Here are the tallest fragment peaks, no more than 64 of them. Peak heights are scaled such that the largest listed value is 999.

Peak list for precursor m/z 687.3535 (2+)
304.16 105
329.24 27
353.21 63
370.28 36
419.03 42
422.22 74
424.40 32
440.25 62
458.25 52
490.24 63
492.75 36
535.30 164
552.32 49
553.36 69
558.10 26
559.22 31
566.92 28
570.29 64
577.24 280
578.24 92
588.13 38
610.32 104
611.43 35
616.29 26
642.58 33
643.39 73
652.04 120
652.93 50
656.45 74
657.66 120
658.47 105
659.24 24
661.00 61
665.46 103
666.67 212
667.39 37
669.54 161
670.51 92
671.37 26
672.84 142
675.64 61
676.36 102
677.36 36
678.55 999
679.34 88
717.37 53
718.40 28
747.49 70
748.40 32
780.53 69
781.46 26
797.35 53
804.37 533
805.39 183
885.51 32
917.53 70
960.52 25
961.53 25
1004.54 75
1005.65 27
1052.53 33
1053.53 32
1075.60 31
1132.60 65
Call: QLQSLGAVSADER (0.99)
Modifications: none | Monoisotopic mass: 1372.6947 Da | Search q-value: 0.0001 | Order taken from the database: Q1-L2, A10-D11, E12-R13
Interpreted peaks: 304.16 y2+, 353.21 b3-NH3+, 370.28 b3+, 440.25 b4-NH3+, 490.24 y4+, 552.32 b5-H2O+, 553.36 b5-NH3+, 559.22 y5-H2O+, 570.29 b5+, 577.24 y5+, 578.24 y5+ isotope, 610.32 b6-NH3+, 611.43 b6-NH3+ isotope, 676.36 y6+, 677.36 y6+ isotope, 678.55 parent-H2O++, 747.49 y7+, 748.40 y7+ isotope, 780.53 b8-NH3+, 781.46 b8-NH3+ isotope, 804.37 y8+, 805.39 y8+ isotope, 917.53 y9+, 1004.54 y10+, 1005.65 y10+ isotope, 1052.53 b11-H2O+, 1132.60 y11+

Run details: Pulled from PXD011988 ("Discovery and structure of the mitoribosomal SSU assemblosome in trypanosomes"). Sample: Trypanosoma brucei brucei TREU927. Experimental condition: strain: TREU927; material: affinity-purified mitoribosomal small subunit assembly intermediate. Digest: trypsin. Instrument | LTQ Orbitrap Elite. Fragments were measured at unit resolution, so match them within 0.5 m/z.